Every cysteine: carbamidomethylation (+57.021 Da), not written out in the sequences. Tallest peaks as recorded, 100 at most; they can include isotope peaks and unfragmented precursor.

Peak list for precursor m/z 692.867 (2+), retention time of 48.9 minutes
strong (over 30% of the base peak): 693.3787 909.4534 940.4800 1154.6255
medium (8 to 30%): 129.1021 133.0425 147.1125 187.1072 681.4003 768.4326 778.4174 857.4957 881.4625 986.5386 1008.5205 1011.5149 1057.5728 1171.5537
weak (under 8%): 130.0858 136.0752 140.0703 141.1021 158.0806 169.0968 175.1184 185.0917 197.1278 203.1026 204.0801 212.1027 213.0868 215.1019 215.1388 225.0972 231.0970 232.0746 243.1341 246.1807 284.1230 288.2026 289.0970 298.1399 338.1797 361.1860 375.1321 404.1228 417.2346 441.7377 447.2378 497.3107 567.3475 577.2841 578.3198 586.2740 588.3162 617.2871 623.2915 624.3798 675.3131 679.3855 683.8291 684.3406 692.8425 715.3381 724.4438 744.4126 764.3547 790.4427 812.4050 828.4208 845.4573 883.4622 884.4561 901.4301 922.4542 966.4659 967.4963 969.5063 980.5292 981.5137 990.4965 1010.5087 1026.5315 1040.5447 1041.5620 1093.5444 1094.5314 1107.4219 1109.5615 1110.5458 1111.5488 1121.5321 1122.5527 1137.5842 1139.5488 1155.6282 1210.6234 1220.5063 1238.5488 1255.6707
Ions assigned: 147.1125 is y1 | 246.1807 is y2 | 588.3162 is y5 | 744.4126 is y6 | 857.4957 is y7 | 986.5386 is y8 | 1057.5728 is y9 | 1154.6255 is y10 | 1255.6707 is y11 | 231.0970 is b2 | 1008.5205 is b9 | 1139.5488 is b10 | 129.1021 is y1-H2O | 130.0858 is y1-NH3 | 969.5063 is y8-NH3 | 1040.5447 is y9-NH3 | 1137.5842 is y10-NH3 | 213.0868 is b2-H2O | 623.2915 is b6-H2O | 990.4965 is b9-H2O | 1121.5321 is b10-H2O | 203.1026 is a2 | 1111.5488 is a10 | 684.3406 is parent-NH3 2+ | 298.1399 is int PAE | 1155.6282 is y10 M+1
Peptide: ETPAELRPNMVK
How sure: secure
Mods: none
Theoretical neutral mass: 1383.7180 Da
Explained intensity: 35%
Cleavages seen: 10 of 11
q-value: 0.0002
Precursor neutral mass: 1383.719 Da

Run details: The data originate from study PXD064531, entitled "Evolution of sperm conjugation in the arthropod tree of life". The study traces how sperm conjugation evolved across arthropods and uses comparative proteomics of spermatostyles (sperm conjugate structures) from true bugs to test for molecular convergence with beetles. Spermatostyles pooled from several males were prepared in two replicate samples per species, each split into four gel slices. The protease used was trypsin. The data come from Orbitrap Fusion Lumos.